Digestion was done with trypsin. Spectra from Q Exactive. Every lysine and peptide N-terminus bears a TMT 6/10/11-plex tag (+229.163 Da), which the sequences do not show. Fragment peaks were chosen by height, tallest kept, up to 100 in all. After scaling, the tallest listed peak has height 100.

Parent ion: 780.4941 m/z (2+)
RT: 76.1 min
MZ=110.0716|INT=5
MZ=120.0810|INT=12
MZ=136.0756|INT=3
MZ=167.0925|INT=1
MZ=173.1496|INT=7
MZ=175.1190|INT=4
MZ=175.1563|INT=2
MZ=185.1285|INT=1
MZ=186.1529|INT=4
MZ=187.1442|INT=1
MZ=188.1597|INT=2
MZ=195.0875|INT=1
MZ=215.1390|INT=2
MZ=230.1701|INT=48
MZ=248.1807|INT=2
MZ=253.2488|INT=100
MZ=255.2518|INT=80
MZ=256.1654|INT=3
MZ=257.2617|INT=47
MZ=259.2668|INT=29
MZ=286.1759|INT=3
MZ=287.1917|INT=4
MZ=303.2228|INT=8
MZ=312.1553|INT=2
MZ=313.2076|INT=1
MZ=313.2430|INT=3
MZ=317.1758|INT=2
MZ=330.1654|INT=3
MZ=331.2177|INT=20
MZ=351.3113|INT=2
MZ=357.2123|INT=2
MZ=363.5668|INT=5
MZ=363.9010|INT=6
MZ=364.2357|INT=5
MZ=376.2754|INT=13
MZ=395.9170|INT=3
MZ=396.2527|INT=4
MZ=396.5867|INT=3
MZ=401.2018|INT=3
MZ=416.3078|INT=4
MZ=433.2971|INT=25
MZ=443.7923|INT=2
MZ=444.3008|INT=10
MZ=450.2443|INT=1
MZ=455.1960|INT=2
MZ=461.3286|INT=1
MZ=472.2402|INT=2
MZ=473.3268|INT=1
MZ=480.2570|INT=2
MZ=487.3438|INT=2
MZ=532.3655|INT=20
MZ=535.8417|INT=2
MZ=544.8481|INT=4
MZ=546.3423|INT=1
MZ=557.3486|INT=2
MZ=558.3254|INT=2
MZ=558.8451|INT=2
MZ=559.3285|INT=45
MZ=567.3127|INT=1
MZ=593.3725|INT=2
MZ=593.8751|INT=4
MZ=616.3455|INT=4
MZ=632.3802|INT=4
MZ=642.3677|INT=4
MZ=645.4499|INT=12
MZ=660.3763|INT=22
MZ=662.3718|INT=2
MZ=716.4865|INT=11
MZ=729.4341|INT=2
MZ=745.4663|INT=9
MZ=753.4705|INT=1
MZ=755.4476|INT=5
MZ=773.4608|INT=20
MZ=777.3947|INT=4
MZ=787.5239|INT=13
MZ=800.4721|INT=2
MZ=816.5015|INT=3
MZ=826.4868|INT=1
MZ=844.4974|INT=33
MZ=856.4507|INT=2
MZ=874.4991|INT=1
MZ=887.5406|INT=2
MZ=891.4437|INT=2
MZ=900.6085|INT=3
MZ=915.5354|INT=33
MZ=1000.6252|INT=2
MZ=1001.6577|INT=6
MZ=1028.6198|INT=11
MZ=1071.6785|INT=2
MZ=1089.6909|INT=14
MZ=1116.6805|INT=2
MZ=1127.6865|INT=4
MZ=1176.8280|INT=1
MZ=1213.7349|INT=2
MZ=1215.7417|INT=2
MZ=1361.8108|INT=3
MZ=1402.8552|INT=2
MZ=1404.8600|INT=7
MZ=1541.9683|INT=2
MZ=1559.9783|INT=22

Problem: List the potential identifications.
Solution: TLDTLAAIVGK
Assignment confidence: near certain, 99%
Close rivals: nothing close

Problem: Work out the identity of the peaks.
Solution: 376.2754 y1, 433.2971 y2, 532.3655 y3, 645.4499 y4, 716.4865 y5, 787.5239 y6, 900.6085 y7, 1001.6577 y8, 1116.6805 y9, 558.8451 y9(2+), 331.2177 b1, 444.3008 b2, 559.3285 b3, 660.3763 b4, 773.4608 b5, 844.4974 b6, 915.5354 b7, 1028.6198 b8, 1127.6865 b9, 642.3677 b4-H2O, 755.4476 b5-H2O, 826.4868 b6-H2O, 303.2228 a1, 416.3078 a2, 632.3802 a4, 745.4663 a5, 816.5015 a6, 887.5406 a7, 1000.6252 a8, 1559.9783 prec, 256.1654 int. LAA, 286.1759 int. TLA, 312.1553 int. LDT-H2O, 330.1654 int. LDT, 357.2123 int. TLAA, 401.2018 int. DTLA, 230.1701 intact tag

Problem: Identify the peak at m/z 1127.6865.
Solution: The signal at m/z 1127.6865 corresponds to b9, namely the first 9 residues (TLDTLAAIV), charge 1+.

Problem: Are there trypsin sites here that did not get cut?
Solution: Zero.